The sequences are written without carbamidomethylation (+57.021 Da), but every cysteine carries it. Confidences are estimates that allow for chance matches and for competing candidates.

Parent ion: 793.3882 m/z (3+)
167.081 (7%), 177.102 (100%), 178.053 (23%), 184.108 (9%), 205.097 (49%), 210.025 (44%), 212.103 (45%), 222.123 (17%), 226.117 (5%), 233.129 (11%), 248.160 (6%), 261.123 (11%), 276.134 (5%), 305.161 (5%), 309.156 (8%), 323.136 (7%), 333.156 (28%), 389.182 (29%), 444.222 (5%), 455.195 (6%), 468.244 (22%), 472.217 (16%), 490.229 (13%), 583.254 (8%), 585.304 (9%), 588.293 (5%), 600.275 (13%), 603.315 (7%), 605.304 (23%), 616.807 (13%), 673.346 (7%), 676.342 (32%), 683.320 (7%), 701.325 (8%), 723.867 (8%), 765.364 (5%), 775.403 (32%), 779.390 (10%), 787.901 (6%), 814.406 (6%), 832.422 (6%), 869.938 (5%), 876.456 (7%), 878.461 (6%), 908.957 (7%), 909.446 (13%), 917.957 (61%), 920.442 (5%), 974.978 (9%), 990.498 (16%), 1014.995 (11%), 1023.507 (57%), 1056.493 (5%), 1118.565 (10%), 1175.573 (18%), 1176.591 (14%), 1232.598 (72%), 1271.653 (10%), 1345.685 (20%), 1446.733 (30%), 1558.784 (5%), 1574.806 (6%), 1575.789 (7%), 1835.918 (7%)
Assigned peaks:
248.160 → y2
468.244 → y4
605.304 → y5
676.342 → y6
775.403 → y7
876.456 → y8
990.498 → y9
1118.565 → y11
1175.573 → y12
588.293 → y12^2
1232.598 → y13
616.807 → y13^2
1345.685 → y14
673.346 → y14^2
1446.733 → y15
723.867 → y15^2
1574.806 → y16
787.901 → y16^2
917.957 → y18^2
974.978 → y19^2
1023.507 → y20^2
205.097 → b2
333.156 → b3
779.390 → y16-17^2
908.957 → y18-18^2
909.446 → y18-17^2
1014.995 → y20-17^2
177.102 → a2
305.161 → a3
184.108 → int. PN-28
212.103 → int. PN
226.117 → int. QP
233.129 → int. PY-28
261.123 → int. PY
276.134 → int. FQ
309.156 → int. PNP
389.182 → int. PYQ
472.217 → int. PNPY
490.229 → int. PYQT
600.275 → int. PNPYQ
603.315 → int. PYQTL
701.325 → int. PNPYQT
Putative peptide: GFQPNPYQTLGGGANTVAHGYTK
Estimated confidence: 0.99
PTMs: none
Molecular formula: C106H156N30O33
Precursor error: -1.0 ppm
Backbone bonds with an ion: 17 of 22
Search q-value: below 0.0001
Precursor neutral mass: 2377.143 Da
Order taken from the database: G1-F2, P6-Y7, G13-A14, G20-Y21, T22-K23

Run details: The origin of the sample is Arabidopsis thaliana. Experimental condition: material: seedlings, GFP immunoprecipitate. Peptides were produced with trypsin as the protease. Mass spectrometer used: Q Exactive Plus.